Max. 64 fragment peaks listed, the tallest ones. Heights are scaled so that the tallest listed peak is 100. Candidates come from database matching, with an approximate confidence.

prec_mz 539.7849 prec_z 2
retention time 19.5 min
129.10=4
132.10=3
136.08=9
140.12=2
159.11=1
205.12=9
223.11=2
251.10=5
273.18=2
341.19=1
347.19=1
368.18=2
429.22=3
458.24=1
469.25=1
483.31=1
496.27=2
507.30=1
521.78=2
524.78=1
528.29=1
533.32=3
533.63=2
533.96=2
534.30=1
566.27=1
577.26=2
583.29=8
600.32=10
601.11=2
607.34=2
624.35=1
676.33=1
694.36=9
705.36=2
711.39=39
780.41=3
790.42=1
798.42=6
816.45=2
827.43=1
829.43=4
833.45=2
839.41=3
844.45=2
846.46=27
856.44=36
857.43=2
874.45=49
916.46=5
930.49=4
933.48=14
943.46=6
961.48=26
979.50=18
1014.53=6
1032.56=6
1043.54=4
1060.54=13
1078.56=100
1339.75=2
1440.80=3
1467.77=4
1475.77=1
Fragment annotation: y2 = 205.12, y3 = 368.18, y4 = 496.27, b3 = 341.19, b4 = 469.25, b5 = 583.29, b6 = 711.39, b7 = 874.45, b8 = 961.48, b5-NH3 = 566.27, b6-NH3 = 694.36, b6-H2O^2+ = 347.19, b7-H2O = 856.44, b7-NH3 = 857.43, a7 = 846.46, a8 = 933.48, prec = 1078.56, YS-CO internal = 223.11, YS internal = 251.10, PRQNK internal = 624.35, imm Y = 136.08
Match: SPRQNKYSV - 0.99
Elemental formula: C46H75N15O15 | Theoretical neutral mass: 1077.5567 Da | Precursor mass error: -1.4 ppm | Intensity explained: 70% | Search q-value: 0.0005 | From protein: Dolichol-phosphate mannosyltransferase subunit 1 (DPM1, O60762) | Location: 21-29 | Taxon: Homo sapiens | Neutral mass: 1077.555 Da

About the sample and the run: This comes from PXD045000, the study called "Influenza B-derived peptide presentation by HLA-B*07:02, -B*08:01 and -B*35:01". Source organism: Homo sapiens. Sample details: strain: C1R.B*07:02; material: B-lymphoblastoid cells; genotype: transfected with HLA-B*07:02; treatment: uninfected; extract: HLA class I peptides immunopurified with W6/32 antibody; fraction: pool 7. No digest: the peptides were measured without adding a protease. Which instrument? Q Exactive.